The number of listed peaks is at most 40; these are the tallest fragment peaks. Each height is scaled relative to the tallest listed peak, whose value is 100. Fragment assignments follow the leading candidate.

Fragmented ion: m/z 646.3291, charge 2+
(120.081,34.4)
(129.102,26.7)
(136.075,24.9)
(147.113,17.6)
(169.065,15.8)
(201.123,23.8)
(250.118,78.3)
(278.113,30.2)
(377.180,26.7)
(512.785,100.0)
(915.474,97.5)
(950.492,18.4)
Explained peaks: y1 (147.113), y8 (915.474), b2 (278.113), b3 (377.180), y1-H2O (129.102), a2 (250.118), Imm-Y (136.075)
Candidate sequences:
- NYVPSVENLEK (probable)
Elemental formula: C57H90N14O20
Calculated mass: 1290.6456 Da
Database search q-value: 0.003
Neutral mass: 1290.644 Da
Residues the ladder does not order: N1-Y2, P4-E10

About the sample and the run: Organism of origin: Saccharomyces cerevisiae. Proteolytic enzyme: trypsin. For these measurements the instrument was Q Exactive and fragmentation was done by HCD.